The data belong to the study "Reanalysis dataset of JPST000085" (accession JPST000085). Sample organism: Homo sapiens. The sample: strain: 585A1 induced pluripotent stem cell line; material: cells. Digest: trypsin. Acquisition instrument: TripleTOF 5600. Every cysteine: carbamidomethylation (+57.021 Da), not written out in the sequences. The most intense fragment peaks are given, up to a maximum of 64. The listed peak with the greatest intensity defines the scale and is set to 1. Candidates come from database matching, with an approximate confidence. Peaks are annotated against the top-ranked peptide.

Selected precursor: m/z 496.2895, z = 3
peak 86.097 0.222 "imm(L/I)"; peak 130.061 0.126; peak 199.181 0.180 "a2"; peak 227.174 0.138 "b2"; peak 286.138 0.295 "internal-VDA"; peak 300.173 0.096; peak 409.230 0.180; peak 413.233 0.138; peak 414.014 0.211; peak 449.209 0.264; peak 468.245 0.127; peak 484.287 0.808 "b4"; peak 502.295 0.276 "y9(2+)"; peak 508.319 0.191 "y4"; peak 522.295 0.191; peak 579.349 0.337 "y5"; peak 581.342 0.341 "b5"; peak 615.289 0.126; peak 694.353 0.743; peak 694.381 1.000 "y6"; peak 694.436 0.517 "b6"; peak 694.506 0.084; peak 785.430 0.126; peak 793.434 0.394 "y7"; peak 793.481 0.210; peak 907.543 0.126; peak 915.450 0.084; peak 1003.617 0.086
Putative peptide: LLWAPLVDAVYVK (prob. 99%)
Chemical formula: C74H115N15O17
Error: -8.6 ppm
Share of listed intensity explained: 62%
Backbone bonds with an ion: 7 of 12
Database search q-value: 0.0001
Organism: Homo sapiens
Stretches of unproven order: W3-A4, V10-K13